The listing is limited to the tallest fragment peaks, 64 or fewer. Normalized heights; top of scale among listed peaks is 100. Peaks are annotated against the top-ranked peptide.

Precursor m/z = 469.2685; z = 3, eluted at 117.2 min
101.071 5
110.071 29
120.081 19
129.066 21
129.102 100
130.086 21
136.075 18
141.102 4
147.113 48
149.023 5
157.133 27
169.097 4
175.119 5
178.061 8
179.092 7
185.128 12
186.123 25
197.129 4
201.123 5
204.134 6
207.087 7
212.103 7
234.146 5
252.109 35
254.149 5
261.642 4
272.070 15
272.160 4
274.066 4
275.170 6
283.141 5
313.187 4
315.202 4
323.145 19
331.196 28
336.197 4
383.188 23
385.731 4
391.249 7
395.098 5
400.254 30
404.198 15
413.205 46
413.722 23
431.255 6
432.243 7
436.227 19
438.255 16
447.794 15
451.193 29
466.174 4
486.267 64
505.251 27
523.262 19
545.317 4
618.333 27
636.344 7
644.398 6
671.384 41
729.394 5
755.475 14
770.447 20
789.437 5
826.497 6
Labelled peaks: y1 147.113, y2 204.134, y3 275.170, y5 486.267, y7 671.384, y7^2 336.197, y8 770.447, y8^2 385.731, y13^3 431.255, b2 252.109, b3 323.145, b4 436.227, b5 523.262, b6 636.344, y1-H2O 129.102, y1-NH3 130.086, y2-H2O 186.123, b5-H2O 505.251, b6-H2O 618.333, int. ALS-H2O 254.149, int. ALS 272.160, int. PNA 283.141, immonium H 110.071
Rank 1: (cam)-GHALSIVGKPNAGK [0.60] / GH(cam)ALSIVGKPNAGK [0.15]
Too few site-determining ions to place the modification firmly.

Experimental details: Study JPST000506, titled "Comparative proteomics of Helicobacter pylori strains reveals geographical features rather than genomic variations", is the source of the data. Protein cleavage by trypsin.